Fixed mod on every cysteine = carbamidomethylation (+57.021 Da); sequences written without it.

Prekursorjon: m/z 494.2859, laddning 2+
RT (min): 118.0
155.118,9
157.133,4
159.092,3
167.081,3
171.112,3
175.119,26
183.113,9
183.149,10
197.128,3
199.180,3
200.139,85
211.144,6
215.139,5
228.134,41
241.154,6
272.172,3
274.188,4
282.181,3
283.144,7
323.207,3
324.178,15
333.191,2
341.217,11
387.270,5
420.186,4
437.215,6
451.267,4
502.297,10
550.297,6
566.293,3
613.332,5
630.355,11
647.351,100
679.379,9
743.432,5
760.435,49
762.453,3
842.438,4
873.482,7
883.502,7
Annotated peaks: 647.35 is y5, 200.14 is a2, 760.44 is y6, 228.13 is b2, 175.12 is y1, 324.18 is y5^2, 341.22 is b3, 183.15 is internal LP-28, 550.30 is y4, 211.14 is internal LP, 437.22 is y3, 420.19 is y3-17, 323.21 is b3-18
Proposed sequence: NILPIFDR (confident, 99%)
PTMs: none
Chemical formula: C46H74N12O12
Matched intensity: 73%
Organism: Aquifex aeolicus
Measured neutral mass: 986.557 Da
Likely co-fragmented peptide: FYLDYLR [z=2] - 451.27 is y3, 566.29 is y4, 679.38 is y5, 842.44 is y6

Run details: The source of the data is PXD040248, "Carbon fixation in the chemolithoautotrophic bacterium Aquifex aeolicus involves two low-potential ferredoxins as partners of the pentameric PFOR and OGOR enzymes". Sample species: Aquifex aeolicus. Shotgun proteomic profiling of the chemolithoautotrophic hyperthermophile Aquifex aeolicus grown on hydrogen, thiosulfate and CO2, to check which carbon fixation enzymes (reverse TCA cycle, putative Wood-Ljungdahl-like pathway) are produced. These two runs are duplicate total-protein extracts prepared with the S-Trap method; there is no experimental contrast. Sample conditions: strain: VF5; material: cells; medium: SME mineral medium with thiosulfate under H2/CO2; time: late exponential phase; extract: total protein extract (5% SDS), S-Trap digestion. Digestion of the proteins employed trypsin. Instrument: Q Exactive; fragmentation: HCD.